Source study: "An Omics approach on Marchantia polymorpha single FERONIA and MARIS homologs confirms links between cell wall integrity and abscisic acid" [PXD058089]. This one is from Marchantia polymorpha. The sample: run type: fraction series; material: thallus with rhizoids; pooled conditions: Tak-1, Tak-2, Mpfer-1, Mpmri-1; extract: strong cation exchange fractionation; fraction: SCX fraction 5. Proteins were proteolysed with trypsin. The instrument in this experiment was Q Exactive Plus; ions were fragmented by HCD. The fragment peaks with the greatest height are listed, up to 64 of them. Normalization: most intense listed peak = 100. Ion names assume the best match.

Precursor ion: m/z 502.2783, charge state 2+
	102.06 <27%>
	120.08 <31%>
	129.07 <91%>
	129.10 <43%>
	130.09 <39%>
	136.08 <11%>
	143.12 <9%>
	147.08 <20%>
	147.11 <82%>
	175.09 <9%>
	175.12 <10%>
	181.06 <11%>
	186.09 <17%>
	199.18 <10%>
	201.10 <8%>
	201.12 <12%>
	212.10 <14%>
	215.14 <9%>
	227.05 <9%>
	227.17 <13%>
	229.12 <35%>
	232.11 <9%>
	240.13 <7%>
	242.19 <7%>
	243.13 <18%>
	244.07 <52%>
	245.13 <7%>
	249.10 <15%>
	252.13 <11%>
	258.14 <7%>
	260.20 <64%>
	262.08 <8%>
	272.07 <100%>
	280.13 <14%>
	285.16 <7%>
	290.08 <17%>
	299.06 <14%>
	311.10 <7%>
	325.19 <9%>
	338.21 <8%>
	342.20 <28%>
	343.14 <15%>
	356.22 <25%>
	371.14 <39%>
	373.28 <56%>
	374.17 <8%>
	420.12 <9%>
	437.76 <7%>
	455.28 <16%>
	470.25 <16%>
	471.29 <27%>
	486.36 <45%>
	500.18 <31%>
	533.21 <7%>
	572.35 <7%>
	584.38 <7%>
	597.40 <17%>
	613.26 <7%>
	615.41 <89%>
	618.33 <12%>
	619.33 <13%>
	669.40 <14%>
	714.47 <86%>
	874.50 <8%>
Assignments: y1 147.11, y2 260.20, y3 373.28, y4 486.36, y5 615.41, y6 714.47, y7 874.50, y7^2 437.76, b2 290.08, y1-H2O 129.10, y1-NH3 130.09, y2-H2O 242.19, y5-H2O 597.40, b2-H2O 272.07, b3-H2O 371.14, b4-H2O 500.18, b5-H2O 613.26, a1 102.06, a2 262.08, internal IL-CO 199.18, internal VE-CO 201.12, internal EI-CO 215.14, internal IL 227.17, internal VE 229.12, internal EI 243.13, internal EIL-H2O 338.21, internal VEI 342.20, internal EIL 356.22, internal VEIL 455.28
First choice: EC[Carbamidomethyl]VEILLK, very strong, 99%
Mods: carbamidomethylation on C2; Elemental formula: C44H78N10O14S; From protein: Uncharacterized protein (AXG93_2767s1050, A0A176VXI4); Species: Marchantia polymorpha; Precursor neutral mass: 1002.542 Da; Residues whose order the peaks leave open: none